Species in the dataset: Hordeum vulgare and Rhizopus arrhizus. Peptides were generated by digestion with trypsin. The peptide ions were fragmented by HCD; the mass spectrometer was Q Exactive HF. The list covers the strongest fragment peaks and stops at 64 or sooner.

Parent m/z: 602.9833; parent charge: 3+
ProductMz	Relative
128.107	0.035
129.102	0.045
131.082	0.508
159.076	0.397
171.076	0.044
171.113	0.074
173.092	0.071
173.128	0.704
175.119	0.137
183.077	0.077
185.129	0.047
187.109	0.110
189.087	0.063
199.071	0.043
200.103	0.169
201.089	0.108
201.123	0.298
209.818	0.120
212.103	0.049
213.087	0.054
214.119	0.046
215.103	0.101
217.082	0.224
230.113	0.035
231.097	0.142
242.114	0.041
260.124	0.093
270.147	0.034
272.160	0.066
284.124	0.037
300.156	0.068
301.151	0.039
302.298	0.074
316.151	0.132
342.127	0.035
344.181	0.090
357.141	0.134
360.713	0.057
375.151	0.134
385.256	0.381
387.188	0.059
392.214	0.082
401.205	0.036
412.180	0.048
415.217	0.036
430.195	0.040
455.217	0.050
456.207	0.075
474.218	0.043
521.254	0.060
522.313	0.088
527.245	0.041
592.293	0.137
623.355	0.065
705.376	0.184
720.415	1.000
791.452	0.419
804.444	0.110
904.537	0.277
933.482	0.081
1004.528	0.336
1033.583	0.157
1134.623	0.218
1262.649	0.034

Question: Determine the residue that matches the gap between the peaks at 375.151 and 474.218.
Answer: The gap comes to 99.067. The residue that fits is valine (V), residue mass 99.068.

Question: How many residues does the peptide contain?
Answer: Length: 17 residues.

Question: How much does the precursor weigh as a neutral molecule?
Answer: Computed: 1805.928 Da. Method: (m/z − 1.00728) × 3.

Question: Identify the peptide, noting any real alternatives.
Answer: SATDVAQTELAPTHPIR 0.99

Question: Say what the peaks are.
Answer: 131.082 a2, 159.076 b2, 171.113 internal VA, 173.092 internal AT, 175.119 y1, 185.129 internal LA, 187.109 internal DV-CO, 189.087 internal TD-CO, 199.071 internal TD-H2O, 200.103 internal AQ, 212.103 internal QT-H2O, 213.087 internal TE-H2O, 215.103 internal DV, 217.082 internal TD, 230.113 internal QT, 231.097 internal TE, 242.114 b3-H2O, 260.124 b3, 270.147 internal APT, 301.151 internal AQT, 316.151 internal TDV, 344.181 internal TEL, 357.141 b4-H2O, 360.713 y6²⁺, 375.151 b4, 385.256 y3, 387.188 internal ATDV, 415.217 internal TELA, 430.195 internal AQTE, 456.207 b5-H2O, 474.218 b5, 522.313 y4, 527.245 b6-H2O, 720.415 y6, 791.452 y7, 904.537 y8, 1033.583 y9, 1134.623 y10

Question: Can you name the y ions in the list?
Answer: y1, y3, y4, y6, y7, y8, y9 and y10.

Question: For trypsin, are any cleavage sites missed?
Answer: None were missed.